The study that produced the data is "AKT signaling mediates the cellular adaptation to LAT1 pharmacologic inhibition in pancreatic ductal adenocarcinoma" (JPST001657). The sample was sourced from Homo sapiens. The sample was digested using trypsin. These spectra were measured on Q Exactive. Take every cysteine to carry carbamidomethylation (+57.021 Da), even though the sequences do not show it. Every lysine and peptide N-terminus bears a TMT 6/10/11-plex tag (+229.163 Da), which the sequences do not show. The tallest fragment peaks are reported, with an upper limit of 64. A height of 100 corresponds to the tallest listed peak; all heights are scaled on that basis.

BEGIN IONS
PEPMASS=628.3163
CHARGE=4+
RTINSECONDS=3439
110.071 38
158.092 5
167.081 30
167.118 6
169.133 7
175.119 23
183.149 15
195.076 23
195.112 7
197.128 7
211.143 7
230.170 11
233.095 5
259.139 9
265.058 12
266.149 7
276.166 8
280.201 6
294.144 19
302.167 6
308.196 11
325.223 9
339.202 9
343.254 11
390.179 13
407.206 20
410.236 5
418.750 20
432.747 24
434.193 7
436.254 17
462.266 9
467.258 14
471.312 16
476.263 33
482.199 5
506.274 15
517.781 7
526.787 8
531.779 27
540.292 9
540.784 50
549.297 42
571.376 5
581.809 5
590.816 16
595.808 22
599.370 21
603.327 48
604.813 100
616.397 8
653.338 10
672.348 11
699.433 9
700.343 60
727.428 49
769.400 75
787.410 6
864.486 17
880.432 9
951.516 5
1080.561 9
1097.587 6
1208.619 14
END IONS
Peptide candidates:
  LQQQHSEQPPLQPS[Phospho]PVMTR - 0.99
Modified residues: phosphorylation on S14; Molecular formula: C102[13C]4H174N30[15N]O35PS; Calculated monoisotopic mass: 2509.2351 Da; Share of listed intensity explained: 73%; Cleavages seen: 15 of 18; Source protein: Torsin-1A-interacting protein 1 (TOR1AIP1, Q5JTV8); Position in protein: 130-148; Organism: Homo sapiens
Identified fragments: imm H (110.071); y1-NH3 (158.092); int PP-CO (167.118); int PV-CO (169.133); y1 (175.119); int PL-CO (183.149); int PP (195.112); int PV (197.128); int PL (211.143); intact tag (230.170); int MT (233.095); y2-NH3 (259.139); int PS[Phospho] (265.058); y2 (276.166); y5++ (302.167); int PPL (308.196); int PLQ (339.202); b1 (343.254); y3-NH3 (390.179); y3 (407.206); b5++ (432.747); y7++ (434.193); int QPPL (436.254); b6-H2O++ (467.258); b2 (471.312); b6++ (476.263); int QHSE (482.199); y4 (506.274); b7-H2O++ (531.779); b7++ (540.784); a3 (571.376); b8-H2O++ (595.808); b3 (599.370); y5 (603.327); b8++ (604.813); b9++ (653.338); y6-H3PO4 (672.348); a4 (699.433); b4 (727.428); y7-H3PO4 (769.400); b5 (864.486); b6 (951.516); b7 (1080.561); b8 (1208.619)